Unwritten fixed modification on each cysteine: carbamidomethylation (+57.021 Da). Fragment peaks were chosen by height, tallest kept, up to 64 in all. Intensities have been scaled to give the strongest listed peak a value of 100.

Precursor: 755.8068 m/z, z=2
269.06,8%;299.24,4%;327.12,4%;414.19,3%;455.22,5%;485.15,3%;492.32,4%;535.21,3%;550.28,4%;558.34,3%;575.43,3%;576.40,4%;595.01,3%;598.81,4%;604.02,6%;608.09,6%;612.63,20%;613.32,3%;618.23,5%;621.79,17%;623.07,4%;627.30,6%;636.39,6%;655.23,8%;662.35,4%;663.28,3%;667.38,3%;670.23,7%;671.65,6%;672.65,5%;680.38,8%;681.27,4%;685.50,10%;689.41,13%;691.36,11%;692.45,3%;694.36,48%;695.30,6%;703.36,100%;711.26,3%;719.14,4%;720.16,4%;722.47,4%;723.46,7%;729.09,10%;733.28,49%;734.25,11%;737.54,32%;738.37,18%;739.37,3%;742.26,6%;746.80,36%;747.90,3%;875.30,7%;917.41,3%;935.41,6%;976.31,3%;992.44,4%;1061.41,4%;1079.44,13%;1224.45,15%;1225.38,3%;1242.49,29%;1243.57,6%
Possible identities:
* EHGPNTDPSGSYYS (confidence 0.99)
Mods: none
Error: -1.2 ppm
Matched intensity: 59%
Precursor neutral mass: 1509.599 Da
Residues whose order the peaks leave open: H2-N5, D7-P8
Fragment ions: y2 (269.06) | y3-H2O (414.19) | b5 (535.21) | b6-H2O (618.23) | b12 2+ (621.79) | b6 (636.39) | y6 (663.28) | y13 2+ (691.36) | b13-H2O 2+ (694.36) | b13 2+ (703.36) | b7-H2O (733.28) | y7-H2O (742.26) | parent-H2O 2+ (746.80) | y8 (875.30) | b9-H2O (917.41) | b9 (935.41) | y9 (976.31) | b10 (992.44) | b11-H2O (1061.41) | b11 (1079.44) | b12-H2O (1224.45) | b12 (1242.49) | b12 iso1 (1243.57)

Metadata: Sample details: run type: standard; material: synthetic tryptic peptide pool. Tandem mass spectra were obtained on Orbitrap Fusion ETD by means of CID fragmentation. MS2 resolution: low (0.5 m/z tolerance). Material: synthetic peptides.